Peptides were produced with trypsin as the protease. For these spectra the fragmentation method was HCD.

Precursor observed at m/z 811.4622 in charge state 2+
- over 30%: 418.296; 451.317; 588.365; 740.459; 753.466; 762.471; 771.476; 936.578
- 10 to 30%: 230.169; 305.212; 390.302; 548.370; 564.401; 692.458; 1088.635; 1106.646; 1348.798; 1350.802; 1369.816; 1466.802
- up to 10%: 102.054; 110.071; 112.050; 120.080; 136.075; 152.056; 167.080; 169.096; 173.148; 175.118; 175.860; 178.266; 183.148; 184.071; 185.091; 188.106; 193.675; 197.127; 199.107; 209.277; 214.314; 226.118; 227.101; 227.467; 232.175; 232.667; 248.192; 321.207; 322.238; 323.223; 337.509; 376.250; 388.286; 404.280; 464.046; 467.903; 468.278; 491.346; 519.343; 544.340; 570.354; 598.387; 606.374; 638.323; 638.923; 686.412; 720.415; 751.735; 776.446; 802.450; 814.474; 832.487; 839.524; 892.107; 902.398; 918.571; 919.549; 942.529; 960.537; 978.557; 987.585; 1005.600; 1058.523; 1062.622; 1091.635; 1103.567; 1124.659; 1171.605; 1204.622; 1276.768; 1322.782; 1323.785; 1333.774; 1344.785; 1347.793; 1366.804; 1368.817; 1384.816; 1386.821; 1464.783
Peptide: [TMTpro]-ITS[Phospho]PFQLK[TMTpro]
Match probability: 99%
Error: -2.4 ppm; Explained intensity: 44%; Cleavages seen: 7 of 7; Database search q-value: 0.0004; Observed mass: 1620.910 Da
Matched peaks: 451.32 -> y_1, 564.40 -> y_2, 692.46 -> y_3, 839.52 -> y_4, 936.58 -> y_5, 1103.57 -> y_6, 1204.62 -> y_7, 418.30 -> b_1, 519.34 -> b_2, 1058.52 -> b_6, 1171.61 -> b_7, 919.55 -> y_5-NH3, 1005.60 -> y_6-H3PO4, 1106.65 -> y_7-H3PO4, 588.37 -> b_3-H3PO4, 832.49 -> b_5-H3PO4, 960.54 -> b_6-H3PO4, 390.30 -> a_1, 491.35 -> a_2, 762.47 -> p-H3PO4^2, 802.45 -> p-H2O^2, 120.08 -> immonium F, 305.21 -> cleaved tag